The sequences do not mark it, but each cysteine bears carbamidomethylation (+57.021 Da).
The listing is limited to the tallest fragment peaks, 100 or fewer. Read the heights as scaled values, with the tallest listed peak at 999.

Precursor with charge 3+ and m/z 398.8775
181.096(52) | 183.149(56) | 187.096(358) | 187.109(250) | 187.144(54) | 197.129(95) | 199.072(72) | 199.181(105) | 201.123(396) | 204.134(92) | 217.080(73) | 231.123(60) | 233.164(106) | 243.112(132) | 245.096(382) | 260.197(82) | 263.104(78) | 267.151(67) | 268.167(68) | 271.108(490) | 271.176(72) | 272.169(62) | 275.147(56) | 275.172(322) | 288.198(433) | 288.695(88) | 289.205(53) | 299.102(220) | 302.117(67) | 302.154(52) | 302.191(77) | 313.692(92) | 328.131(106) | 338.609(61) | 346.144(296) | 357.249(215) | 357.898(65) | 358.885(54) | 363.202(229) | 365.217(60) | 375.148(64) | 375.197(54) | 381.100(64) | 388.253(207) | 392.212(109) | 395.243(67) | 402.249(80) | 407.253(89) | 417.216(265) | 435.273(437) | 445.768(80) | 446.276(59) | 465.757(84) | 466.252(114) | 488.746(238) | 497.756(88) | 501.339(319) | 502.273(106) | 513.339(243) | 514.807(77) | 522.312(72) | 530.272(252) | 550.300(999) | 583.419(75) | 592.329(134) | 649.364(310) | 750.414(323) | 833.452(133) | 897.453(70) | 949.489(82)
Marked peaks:
ion	m/z
y2 +IR	288.198
y3 +F	435.273
y4 +D	550.300
y5 +V	649.364
y6 +T	750.414
y7 +M[Oxidation]	897.453
y8^2 +P	497.756
b2 +SI	201.123
y2-17	271.176
y7-64	833.452
y8-64^2	465.757
y8-18^2	488.746
int(PM[Oxidation]T-18)	328.131
int(PM[Oxidation]T)	346.144
Possible identities: {"SIPM[Oxidation]TVDFIR": "99%"}
Mods: oxidation on M4; Theoretical neutral mass: 1193.6114 Da; Precursor mass error: -0.6 ppm; Matched intensity: 36%; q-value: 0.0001; Taxon: Homo sapiens; Precursor neutral mass: 1193.611 Da

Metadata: The analysed material came from Homo sapiens. Sample details: health: colorectal cancer. Protein digestion was performed with trypsin. The instrument was Q Exactive, and the fragmentation method was HCD.